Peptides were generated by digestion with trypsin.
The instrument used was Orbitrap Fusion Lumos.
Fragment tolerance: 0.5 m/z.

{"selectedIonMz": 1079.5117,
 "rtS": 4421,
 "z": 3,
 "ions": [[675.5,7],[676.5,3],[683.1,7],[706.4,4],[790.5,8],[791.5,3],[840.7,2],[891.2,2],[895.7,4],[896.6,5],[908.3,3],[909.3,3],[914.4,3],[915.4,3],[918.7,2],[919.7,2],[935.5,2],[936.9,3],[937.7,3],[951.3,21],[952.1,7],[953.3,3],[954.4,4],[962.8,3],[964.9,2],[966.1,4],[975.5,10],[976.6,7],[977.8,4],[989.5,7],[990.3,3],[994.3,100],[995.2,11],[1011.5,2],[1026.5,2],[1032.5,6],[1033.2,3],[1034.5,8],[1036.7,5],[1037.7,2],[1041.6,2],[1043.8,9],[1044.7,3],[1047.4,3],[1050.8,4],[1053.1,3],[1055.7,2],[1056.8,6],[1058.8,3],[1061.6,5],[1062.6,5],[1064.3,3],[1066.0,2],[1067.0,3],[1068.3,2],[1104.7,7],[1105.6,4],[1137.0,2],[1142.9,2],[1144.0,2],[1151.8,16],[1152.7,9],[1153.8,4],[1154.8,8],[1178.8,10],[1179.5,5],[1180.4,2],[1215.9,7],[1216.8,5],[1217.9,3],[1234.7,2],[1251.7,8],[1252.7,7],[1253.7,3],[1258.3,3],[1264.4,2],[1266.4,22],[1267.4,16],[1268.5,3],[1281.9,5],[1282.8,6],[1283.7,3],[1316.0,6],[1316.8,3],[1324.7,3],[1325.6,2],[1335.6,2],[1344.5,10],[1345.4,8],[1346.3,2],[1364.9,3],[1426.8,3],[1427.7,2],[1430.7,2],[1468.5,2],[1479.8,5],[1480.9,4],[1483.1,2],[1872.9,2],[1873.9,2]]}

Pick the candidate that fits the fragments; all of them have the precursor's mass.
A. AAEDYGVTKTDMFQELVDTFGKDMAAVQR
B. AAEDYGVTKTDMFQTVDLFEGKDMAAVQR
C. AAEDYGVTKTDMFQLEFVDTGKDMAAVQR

Answer: B
A count of matched b and y ions gives 18 for A, 26 for B and 18 for C.

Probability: 99%
Assignments: 675.5 y6+, 676.5 y6+ 13C, 706.4 b7+, 790.5 y7+, 791.5 y7+ 13C, 840.7 y15++, 918.7 y8+, 935.5 b9+, 975.5 y9+, 976.6 y9+ 13C, 1036.7 b10+, 1037.7 b10+ 13C, 1043.8 y18++, 1104.7 y10+, 1105.6 y10+ 13C, 1151.8 y20++, 1251.7 y11+, 1252.7 y11+ 13C, 1266.4 y22++, 1282.8 b12+, 1283.7 b12+ 13C, 1344.5 y24++, 1364.9 y12+, 1479.8 y13+, 1480.9 y13+ 13C, 1872.9 b17+, 1873.9 b17+ 13C